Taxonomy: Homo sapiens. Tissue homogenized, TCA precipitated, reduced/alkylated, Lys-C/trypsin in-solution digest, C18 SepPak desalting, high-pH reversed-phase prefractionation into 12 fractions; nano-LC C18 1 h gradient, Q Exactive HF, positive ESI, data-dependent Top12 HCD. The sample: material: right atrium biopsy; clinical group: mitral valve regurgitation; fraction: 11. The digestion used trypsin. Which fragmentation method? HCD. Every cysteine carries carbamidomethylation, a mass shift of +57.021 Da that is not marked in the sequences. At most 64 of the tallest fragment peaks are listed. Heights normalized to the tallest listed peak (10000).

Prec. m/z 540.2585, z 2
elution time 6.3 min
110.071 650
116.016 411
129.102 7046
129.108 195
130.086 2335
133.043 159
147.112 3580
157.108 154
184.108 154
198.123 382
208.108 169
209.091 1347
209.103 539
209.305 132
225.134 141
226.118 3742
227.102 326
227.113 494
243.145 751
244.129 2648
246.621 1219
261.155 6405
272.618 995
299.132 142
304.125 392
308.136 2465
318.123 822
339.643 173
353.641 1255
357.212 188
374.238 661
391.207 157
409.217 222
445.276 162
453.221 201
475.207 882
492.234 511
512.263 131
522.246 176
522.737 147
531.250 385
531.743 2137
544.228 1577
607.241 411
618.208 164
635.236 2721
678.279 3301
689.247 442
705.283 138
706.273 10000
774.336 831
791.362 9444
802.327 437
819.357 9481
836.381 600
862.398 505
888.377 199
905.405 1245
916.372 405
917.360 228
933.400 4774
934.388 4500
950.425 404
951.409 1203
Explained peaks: y1 = 147.11 | y2 = 261.16 | y3 = 374.24 | y4 = 445.28 | b4 = 475.21 | b5 = 635.24 | b5^2 = 318.12 | b6 = 706.27 | b6^2 = 353.64 | b7 = 819.36 | b8 = 933.40 | y1-18 = 129.10 | y1-17 = 130.09 | y2-18 = 243.15 | y2-17 = 244.13 | y3-17 = 357.21 | b5-17 = 618.21 | b6-17 = 689.25 | b7-17 = 802.33 | b8-17 = 916.37 | a5 = 607.24 | a6 = 678.28 | a7 = 791.36 | a8 = 905.41 | precursor-18^2 = 531.25 | precursor-17^2 = 531.74 | imm(C(cam)) = 133.04
What it could be: {"RGTCCAINK": "99%"}
Modifications: only the fixed ones; Chemical formula: C41H74N16O14S2; Calculated monoisotopic mass: 1078.5012 Da; Share of listed intensity explained: 74%; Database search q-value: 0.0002; From protein: Protein FAM98C (FAM98C, Q17RN3); Protein positions: 298-306; Organism: Homo sapiens; Measured neutral mass: 1078.502 Da; Order not fixed by the main ion series: R1-C4